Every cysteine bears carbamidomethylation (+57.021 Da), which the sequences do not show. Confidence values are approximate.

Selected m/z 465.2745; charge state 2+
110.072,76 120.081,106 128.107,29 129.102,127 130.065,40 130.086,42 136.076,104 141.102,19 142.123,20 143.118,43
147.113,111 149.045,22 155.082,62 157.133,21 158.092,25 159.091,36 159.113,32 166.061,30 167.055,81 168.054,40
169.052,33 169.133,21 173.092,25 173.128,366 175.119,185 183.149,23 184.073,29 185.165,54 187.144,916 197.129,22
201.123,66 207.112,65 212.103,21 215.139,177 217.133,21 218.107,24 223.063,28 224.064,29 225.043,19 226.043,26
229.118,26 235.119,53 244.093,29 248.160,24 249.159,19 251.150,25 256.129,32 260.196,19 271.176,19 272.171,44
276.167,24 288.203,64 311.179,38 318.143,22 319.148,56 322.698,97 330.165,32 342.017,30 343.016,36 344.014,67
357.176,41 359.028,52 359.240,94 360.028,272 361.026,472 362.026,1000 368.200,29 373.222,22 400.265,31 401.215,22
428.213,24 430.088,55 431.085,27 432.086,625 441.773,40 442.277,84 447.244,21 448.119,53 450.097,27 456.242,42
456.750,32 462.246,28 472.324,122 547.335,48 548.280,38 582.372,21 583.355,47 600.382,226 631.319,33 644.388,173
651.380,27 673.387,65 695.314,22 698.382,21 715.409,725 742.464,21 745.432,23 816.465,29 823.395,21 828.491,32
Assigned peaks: 175.119: y1 +R | 288.203: y2 +L | 359.240: y3 +A | 472.324: y4 +L | 600.382: y5 +Q | 715.409: y6 +D | 828.491: y7 +L | 215.139: b2 +TL | 330.165: b3 +D | 158.092: y1-NH3 | 271.176: y2-NH3 | 583.355: y5-NH3 | 698.382: y6-NH3 | 197.129: b2-H2O | 187.144: a2 | 357.176: internal-LDQ | 428.213: internal-DQLA
Sequences that fit:
1. TLDQLALR (0.99)
Mods: none
Formula: C40H72N12O13
Monoisotopic mass: 928.5342 Da
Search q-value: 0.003
Source protein: 60s ribosomal protein l18 (A0A0F7SM17)
Protein positions: 181-188
Organism: Phaffia rhodozyma
Neutral mass: 928.534 Da
Peptide ends: one end was not made by the enzyme

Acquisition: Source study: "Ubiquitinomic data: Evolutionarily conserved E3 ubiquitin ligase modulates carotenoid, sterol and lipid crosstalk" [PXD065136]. organism=Phaffia rhodozyma. Experimental condition: strain: CBS 6938; genotype: wild type; material: cells; time: 12 h culture; extract: K-ε-GG ubiquitin remnant peptide enrichment. Protease for the digest: trypsin. Measured on Q Exactive HF-X (HCD).